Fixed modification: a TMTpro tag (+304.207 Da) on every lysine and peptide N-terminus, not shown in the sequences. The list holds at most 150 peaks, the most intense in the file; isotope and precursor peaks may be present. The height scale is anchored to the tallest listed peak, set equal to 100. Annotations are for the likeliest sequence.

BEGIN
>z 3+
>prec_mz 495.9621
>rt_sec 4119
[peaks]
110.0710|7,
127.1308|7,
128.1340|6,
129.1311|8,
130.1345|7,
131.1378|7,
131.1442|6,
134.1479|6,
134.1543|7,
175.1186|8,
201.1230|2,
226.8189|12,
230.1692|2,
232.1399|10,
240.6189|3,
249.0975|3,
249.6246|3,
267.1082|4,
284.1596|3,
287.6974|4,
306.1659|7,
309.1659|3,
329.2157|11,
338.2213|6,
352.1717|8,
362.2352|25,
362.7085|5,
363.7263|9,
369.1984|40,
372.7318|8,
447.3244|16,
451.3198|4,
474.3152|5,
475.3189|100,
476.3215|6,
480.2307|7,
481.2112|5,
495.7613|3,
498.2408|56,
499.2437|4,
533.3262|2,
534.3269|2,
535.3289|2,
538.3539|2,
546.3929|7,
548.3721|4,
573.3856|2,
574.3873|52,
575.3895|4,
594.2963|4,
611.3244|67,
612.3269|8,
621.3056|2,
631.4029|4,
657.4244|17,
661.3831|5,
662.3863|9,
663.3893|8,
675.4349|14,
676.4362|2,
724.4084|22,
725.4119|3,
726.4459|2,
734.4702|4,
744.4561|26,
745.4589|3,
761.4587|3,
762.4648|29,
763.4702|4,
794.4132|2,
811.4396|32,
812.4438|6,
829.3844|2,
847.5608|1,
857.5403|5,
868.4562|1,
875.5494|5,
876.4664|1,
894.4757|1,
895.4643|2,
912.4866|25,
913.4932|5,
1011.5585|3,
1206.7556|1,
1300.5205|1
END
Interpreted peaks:
| m/z | ion |
|---|---|
| 175.1186 | y1 +R |
| 232.1399 | y2 +G |
| 369.1984 | y3 +H |
| 498.2408 | y4 +E |
| 249.6246 | y4^2+ |
| 611.3244 | y5 +I |
| 306.1659 | y5^2+ |
| 724.4084 | y6 +L |
| 362.7085 | y6^2+ |
| 811.4396 | y7 +S |
| 912.4866 | y8 +T |
| 1011.5585 | y9 +V |
| 362.2352 | b1 +G |
| 475.3189 | b2 +L |
| 574.3873 | b3 +V |
| 675.4349 | b4 +T |
| 762.4648 | b5 +S |
| 875.5494 | b6 +L |
| 352.1717 | y3-17 |
| 480.2307 | y4-18 |
| 481.2112 | y4-17 |
| 240.6189 | y4-18^2+ |
| 594.2963 | y5-17 |
| 794.4132 | y7-17 |
| 894.4757 | y8-18 |
| 895.4643 | y8-17 |
| 657.4244 | b4-18 |
| 744.4561 | b5-18 |
| 857.5403 | b6-18 |
| 447.3244 | a2 |
| 546.3929 | a3 |
| 734.4702 | a5 |
| 847.5608 | a6 |
| 201.1230 | int VT |
| 249.0975 | int EH-18 |
| 267.1082 | int EH |
| 110.0710 | imm. H |
| 127.1308 | tag reporter |
| 128.1340 | tag reporter |
| 129.1311 | tag reporter |
| 130.1345 | tag reporter |
| 131.1378 | tag reporter |
| 131.1442 | tag reporter |
| 134.1479 | tag reporter |
| 134.1543 | tag reporter |
| 476.3215 | b2 iso1 |
| 499.2437 | y4 iso1 |
| 575.3895 | b3 iso1 |
| 612.3269 | y5 iso1 |
| 676.4362 | b4 iso1 |
| 725.4119 | y6 iso1 |
| 745.4589 | b5-18 iso1 |
| 763.4702 | b5 iso1 |
| 812.4438 | y7 iso1 |
| 913.4932 | y8 iso1 |
Candidate: GLVTSLIEHGR
Posterior probability: 99%
Modifications: only the fixed ones | Molecular formula: C59[13C]7H113N17[15N]2O19 | Intensity explained: 86% | Backbone bonds with an ion: 10 of 10 | Protein: Large ribosomal subunit protein bL17 (rplQ, Q6MJ37) | Order not shown by the fragments: none

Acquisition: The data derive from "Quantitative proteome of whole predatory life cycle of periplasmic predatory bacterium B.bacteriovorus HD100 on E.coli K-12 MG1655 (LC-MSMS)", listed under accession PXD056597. The sample was obtained from Bdellovibrio bacteriovorus HD100. The digesting enzyme was trypsin. The instrument was Orbitrap Fusion Lumos.